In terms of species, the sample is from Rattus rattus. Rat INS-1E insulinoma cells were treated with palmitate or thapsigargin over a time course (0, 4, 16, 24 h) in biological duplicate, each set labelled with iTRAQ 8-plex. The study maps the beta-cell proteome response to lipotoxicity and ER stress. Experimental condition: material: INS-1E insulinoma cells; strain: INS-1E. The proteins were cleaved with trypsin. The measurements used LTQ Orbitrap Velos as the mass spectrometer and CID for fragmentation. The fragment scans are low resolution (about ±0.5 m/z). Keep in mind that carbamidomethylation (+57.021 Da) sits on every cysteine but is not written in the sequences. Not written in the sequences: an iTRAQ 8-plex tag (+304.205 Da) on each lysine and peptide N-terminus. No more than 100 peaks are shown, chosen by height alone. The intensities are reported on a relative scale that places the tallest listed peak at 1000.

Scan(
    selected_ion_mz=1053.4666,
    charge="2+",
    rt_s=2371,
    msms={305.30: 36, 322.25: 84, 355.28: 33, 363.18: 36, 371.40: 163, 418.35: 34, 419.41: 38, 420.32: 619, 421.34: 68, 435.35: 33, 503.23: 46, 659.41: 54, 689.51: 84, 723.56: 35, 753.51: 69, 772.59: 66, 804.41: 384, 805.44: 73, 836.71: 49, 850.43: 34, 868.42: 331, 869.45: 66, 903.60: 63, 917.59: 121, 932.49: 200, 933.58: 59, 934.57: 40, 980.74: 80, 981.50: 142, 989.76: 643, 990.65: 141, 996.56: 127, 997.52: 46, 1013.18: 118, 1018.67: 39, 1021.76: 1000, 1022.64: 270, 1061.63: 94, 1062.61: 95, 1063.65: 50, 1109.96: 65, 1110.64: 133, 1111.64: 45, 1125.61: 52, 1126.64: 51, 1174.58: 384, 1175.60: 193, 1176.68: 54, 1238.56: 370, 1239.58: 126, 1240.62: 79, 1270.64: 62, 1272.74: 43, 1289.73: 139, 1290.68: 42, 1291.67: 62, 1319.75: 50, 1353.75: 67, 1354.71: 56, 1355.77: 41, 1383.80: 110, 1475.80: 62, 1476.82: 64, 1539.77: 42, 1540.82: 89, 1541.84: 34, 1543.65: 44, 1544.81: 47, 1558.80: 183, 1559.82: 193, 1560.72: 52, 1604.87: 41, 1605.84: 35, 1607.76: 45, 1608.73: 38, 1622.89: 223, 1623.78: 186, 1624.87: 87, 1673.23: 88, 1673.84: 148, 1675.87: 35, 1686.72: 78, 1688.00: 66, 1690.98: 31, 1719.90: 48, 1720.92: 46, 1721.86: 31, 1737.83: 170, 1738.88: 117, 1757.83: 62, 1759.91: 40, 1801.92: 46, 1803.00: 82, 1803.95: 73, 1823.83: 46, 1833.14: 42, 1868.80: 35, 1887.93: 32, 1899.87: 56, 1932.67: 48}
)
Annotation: y2 at 322.25 | y3-NH3 at 418.35 | b1 at 420.32 | b1 M+1 at 421.34 | y3 at 435.35 | b4 at 753.51 | b5-H2O at 850.43 | b5 at 868.42 | b5 M+1 at 869.45 | b6 at 981.50 | y7 at 996.56 | y7 M+1 at 997.52 | b7 at 1110.64 | b7 M+1 at 1111.64 | y8 at 1125.61 | y9 at 1238.56 | y9 M+1 at 1239.58 | b8 at 1270.64 | y10 at 1353.75 | y10 M+1 at 1354.71 | b9 at 1383.80 | y12 at 1539.77 | b10 at 1543.65 | b10 M+1 at 1544.81 | y13 at 1686.72
Proposed sequence: DM[Oxidation]GEDLECLCQIM[Oxidation]R (very high, 99%)
Molecular formula: C76[13C]7H140N23[15N]O31S4
Explained intensity: 27%
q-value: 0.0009
Precursor neutral mass: 2104.919 Da
Order taken from the database: G3-E4, M13-R14